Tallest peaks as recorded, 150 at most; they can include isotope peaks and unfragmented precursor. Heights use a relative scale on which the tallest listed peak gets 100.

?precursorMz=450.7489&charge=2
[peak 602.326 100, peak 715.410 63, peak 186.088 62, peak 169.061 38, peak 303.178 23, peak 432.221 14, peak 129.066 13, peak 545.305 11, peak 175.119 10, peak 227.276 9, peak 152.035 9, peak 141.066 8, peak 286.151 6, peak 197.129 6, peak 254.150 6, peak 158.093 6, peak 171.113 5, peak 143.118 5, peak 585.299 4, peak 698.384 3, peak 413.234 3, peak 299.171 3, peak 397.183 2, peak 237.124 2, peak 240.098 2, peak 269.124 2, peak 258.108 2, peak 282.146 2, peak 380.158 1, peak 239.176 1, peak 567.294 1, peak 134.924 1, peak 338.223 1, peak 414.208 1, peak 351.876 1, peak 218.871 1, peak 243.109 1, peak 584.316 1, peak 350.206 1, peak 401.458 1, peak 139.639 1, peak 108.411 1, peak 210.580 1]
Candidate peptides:
  GQIGLEQR | 0.99
Modifications: none; Calculated monoisotopic mass: 899.4825 Da; Intensity explained: 83%; Cleavages seen: 6 of 7; Observed mass: 899.483 Da; Order not fixed by the main ion series: G1-Q2
Fragment assignments: 143.118 is IG-CO internal, 158.093 is a2, 169.061 is b2-NH3, 171.113 is IG internal, 175.119 is y1, 186.088 is b2, 240.098 is EQ-H2O internal, 258.108 is EQ internal, 282.146 is b3-NH3, 286.151 is y2-NH3, 299.171 is b3, 303.178 is y2, 413.234 is y7-H2O++, 414.208 is y3-H2O, 432.221 is y3, 545.305 is y4, 584.316 is y5-H2O, 585.299 is y5-NH3, 602.326 is y5, 698.384 is y6-NH3, 715.410 is y6

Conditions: The proteins had been digested by trypsin. Fragmented by HCD.